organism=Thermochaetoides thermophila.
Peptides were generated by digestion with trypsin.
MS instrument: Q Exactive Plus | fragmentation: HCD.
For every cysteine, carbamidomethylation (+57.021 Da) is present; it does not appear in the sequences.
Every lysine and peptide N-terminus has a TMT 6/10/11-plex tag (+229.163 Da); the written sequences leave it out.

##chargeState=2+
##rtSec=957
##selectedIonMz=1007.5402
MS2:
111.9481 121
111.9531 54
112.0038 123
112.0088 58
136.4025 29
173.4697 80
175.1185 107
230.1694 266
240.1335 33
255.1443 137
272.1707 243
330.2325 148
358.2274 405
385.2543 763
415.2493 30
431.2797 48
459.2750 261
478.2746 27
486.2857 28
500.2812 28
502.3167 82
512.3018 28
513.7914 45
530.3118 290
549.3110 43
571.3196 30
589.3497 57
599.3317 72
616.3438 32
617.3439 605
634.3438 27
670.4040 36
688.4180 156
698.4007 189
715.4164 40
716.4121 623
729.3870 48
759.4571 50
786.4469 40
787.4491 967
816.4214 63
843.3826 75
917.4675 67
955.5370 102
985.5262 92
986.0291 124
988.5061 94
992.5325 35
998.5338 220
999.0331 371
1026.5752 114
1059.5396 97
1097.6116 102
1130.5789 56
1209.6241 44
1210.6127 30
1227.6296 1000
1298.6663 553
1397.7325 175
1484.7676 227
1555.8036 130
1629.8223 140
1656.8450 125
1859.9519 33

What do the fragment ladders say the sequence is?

Neutral precursor mass: 2013.066 Da, from m/z 1007.5402 at charge 2+.

For the y series, read from the C-terminus and start from water plus a proton (19.018):
y1 175.1185: +156.1007 = R
y2 272.1707: +97.0522 = P
y3 385.2543: +113.0836 = L/I
y4 500.2812: +115.0269 = D
y5 571.3196: +71.0384 = A
y7 729.3870: +158.0674 = a gap that fits A + S, or G + T (order open)
y8 816.4214: +87.0344 = S
y9 917.4675: +101.0461 = T
y10 988.5061: +71.0386 = A
y11 1059.5396: +71.0335 = A
y12 1130.5789: +71.0393 = A
y13 1227.6296: +97.0507 = P
y14 1298.6663: +71.0367 = A
y15 1397.7325: +99.0662 = V
y16 1484.7676: +87.0351 = S
y17 1555.8036: +71.0360 = A
y18 1656.8450: +101.0414 = T
From the last y ion up to MH+: 357.23 = Q with the terminal +229.16

b series (read from the N-terminus; start 1.007, a proton):
b1 358.2274: +357.2201 = Q with the terminal +229.16
b2 459.2750: +101.0476 = T
b3 530.3118: +71.0368 = A
b4 617.3439: +87.0321 = S
b5 716.4121: +99.0682 = V
b6 787.4491: +71.0370 = A
b8 955.5370: +168.0879 = a gap that fits A + P (order open)
b9 1026.5752: +71.0382 = A
b10 1097.6116: +71.0364 = A
b(n) 1629.8223: +532.2107 = a gap that this step does not resolve
Interval from the last b ion to the full peptide (MH+ less H2O): 366.24 = a gap that this step does not resolve

These steps get as far as QTASVAPAAATS<158.0674>ADLPR, leaving the gaps open. L = Leu or Ile.

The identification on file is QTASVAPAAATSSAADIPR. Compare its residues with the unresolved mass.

SA weighs 158.069, for the gap of 158.0674.
Peptide mass: 2013.069 Da (calculated).

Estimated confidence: 0.99
Peak labels:
1227.6296 → y13
787.4491 → b6
385.2543 → y3
716.4121 → b5
617.3439 → b4
1298.6663 → y14
358.2274 → b1
999.0331 → precursor-NH3^2
530.3118 → b3
230.1694 → tag ion
459.2750 → b2
272.1707 → y2
1484.7676 → y16
998.5338 → precursor-H2O^2
698.4007 → b5-H2O
1397.7325 → y15
688.4180 → a5
330.2325 → a1
1629.8223 → b16
255.1443 → y2-NH3
1555.8036 → y17
1656.8450 → y18
1026.5752 → b9
175.1185 → y1
955.5370 → b8
1097.6116 → b10
1059.5396 → y11
988.5061 → y10
502.3167 → a3
599.3317 → b4-H2O
917.4675 → y9
816.4214 → y8
589.3497 → a4
1130.5789 → y12
759.4571 → a6
431.2797 → a2
729.3870 → y7
1209.6241 → y13-H2O
240.1335 → internal APA
1210.6127 → y13-NH3
571.3196 → y5
500.2812 → y4
512.3018 → b3-H2O